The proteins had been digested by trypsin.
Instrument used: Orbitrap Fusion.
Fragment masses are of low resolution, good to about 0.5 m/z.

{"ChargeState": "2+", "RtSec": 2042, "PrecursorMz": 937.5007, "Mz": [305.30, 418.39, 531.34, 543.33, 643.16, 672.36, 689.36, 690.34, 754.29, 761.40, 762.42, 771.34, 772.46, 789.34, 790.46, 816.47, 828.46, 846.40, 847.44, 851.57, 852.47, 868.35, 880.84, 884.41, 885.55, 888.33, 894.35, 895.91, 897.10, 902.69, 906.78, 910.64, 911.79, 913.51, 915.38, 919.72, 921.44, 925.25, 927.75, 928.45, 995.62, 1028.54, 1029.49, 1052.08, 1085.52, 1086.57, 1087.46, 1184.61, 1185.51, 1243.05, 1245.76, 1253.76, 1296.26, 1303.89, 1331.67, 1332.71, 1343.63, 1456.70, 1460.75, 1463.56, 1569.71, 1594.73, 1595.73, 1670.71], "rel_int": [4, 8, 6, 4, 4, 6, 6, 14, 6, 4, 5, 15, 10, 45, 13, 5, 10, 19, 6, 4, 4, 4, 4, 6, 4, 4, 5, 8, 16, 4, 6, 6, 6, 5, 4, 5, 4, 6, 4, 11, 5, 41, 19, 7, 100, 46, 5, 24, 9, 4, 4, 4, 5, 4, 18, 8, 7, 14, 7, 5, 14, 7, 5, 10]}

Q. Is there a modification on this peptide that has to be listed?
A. No reportable modification.

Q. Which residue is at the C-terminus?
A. K, that is, lysine.

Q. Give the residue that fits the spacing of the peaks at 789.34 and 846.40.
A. The gap amounts to 57.06; the matching residue is glycine (G) at residue mass 57.02.

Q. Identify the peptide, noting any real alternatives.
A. TAQLEFVGPDGEVILTGK - 99%

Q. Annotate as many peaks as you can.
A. y11 = 1085.52 | y11 13C = 1086.57 | b7 = 789.34 | y10 = 1028.54 | y12 = 1184.61 | y10 13C = 1029.49 | b8 = 846.40 | y13 = 1331.67 | b7-H2O = 771.34 | b15 = 1569.71 | b14 = 1456.70 | b6 = 690.34 | b7 13C = 790.46 | parent-H2O++ = 928.45 | b16 = 1670.71 | b7-H2O 13C = 772.46 | b8-H2O = 828.46 | y12 13C = 1185.51 | y13 13C = 1332.71 | b13 = 1343.63 | y14 = 1460.75 | y5 = 531.34 | b6-H2O = 672.36 | b8 13C = 847.44 | y8 = 816.47 | y9-H2O = 913.51 | y16++ = 851.57 | a7 = 761.40

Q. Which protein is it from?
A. Protein translocase subunit SecD (secD, A0ABT5UKU2), residues 123 to 140.